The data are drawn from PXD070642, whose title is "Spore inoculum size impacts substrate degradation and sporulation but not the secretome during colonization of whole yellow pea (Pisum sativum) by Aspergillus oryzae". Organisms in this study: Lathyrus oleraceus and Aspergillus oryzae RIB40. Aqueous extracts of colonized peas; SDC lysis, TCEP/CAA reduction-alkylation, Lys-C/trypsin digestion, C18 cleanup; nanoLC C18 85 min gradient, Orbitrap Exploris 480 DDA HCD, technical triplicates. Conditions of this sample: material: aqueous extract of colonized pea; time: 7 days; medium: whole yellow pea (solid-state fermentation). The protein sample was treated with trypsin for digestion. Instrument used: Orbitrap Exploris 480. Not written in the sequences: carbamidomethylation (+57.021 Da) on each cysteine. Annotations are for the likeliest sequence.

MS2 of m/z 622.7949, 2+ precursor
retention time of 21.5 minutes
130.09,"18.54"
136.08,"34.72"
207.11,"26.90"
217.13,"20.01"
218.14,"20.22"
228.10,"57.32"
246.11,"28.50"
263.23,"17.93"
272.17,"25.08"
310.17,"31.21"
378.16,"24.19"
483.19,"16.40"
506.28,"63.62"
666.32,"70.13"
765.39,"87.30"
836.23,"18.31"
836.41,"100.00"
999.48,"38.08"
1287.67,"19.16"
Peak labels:
272.17 → y2 +PR
506.28 → y4 +PH
666.32 → y5 +C
765.39 → y6 +V
836.41 → y7 +A
999.48 → y8 +Y
246.11 → b3 +SSA
228.10 → b3-H2O
136.08 → immonium Y
Candidate: SSAYAVCPHPR
Chance of being right: 99%
Formula: C53H81N17O16S | Calculated monoisotopic mass: 1243.5768 Da | Bond coverage: 6 of 10 | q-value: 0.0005 | Protein: Dipeptidase (AO090023000428, Q2UHJ0) | Organism: Aspergillus oryzae